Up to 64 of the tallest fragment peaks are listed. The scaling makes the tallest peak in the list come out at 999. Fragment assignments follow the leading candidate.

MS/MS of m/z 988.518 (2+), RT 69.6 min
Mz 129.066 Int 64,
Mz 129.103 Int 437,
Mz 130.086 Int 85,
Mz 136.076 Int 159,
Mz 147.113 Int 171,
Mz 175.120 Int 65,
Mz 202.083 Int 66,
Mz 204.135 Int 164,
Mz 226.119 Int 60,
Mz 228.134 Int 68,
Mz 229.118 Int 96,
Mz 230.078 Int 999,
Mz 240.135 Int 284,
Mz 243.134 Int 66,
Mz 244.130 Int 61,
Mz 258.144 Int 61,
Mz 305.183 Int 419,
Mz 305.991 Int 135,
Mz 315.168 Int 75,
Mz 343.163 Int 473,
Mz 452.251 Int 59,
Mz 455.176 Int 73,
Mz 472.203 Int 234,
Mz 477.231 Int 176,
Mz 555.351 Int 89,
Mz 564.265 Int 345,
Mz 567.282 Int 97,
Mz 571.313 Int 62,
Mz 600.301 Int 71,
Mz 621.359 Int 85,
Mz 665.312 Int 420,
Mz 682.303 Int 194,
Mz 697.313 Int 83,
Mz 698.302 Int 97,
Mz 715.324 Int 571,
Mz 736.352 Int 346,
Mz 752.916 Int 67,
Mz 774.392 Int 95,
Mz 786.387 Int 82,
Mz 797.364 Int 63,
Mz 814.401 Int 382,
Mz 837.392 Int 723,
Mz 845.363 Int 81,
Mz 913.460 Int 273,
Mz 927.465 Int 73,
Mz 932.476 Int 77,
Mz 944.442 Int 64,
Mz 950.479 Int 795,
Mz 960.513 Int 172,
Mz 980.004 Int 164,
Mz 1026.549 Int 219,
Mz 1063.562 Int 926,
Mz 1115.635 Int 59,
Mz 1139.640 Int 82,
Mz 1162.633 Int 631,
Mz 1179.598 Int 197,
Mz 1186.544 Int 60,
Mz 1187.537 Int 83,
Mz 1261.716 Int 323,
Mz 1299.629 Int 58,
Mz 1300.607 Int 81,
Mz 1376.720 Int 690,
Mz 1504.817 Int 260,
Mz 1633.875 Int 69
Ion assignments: [(147.113, "y1 +K"), (204.135, "y2 +G"), (305.183, "y3 +T"), (477.231, "y5 +GD"), (564.265, "y6 +S"), (665.312, "y7 +T"), (736.352, "y8 +A"), (837.392, "y9 +T"), (950.479, "y10 +L"), (1063.562, "y11 +I"), (1162.633, "y12 +V"), (1261.716, "y13 +V"), (1376.720, "y14 +D"), (1504.817, "y15 +K"), (752.916, "y15²⁺"), (1633.875, "y16 +E"), (230.078, "b2 +DN"), (343.163, "b3 +L"), (472.203, "b4 +E"), (600.301, "b5 +K"), (715.324, "b6 +D"), (814.401, "b7 +V"), (913.460, "b8 +V"), (1026.549, "b9 +I"), (1139.640, "b10 +L"), (129.103, "y1-H2O"), (130.086, "y1-NH3"), (932.476, "y10-H2O"), (455.176, "b4-NH3"), (697.313, "b6-H2O"), (698.302, "b6-NH3"), (797.364, "b7-NH3"), (202.083, "a2"), (315.168, "a3"), (980.004, "prec-NH3²⁺"), (228.134, "internal-NL"), (240.135, "internal-EK-H2O"), (243.134, "internal-LE"), (244.130, "internal-KD"), (258.144, "internal-EK")]
Peptide call: DNLEKDVVILTATSGDTGK (90%)
Calculated mass: 1975.0110 Da | Share of listed intensity explained: 84% | Observed mass: 1975.021 Da

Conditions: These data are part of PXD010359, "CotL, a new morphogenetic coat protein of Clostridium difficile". Source organism: Clostridioides difficile 630. Sample details: strain: 630; material: spores; extract: total spore proteins, urea 8 M. Digested with trypsin. The spectra come from Q Exactive HF, and fragmentation was by HCD.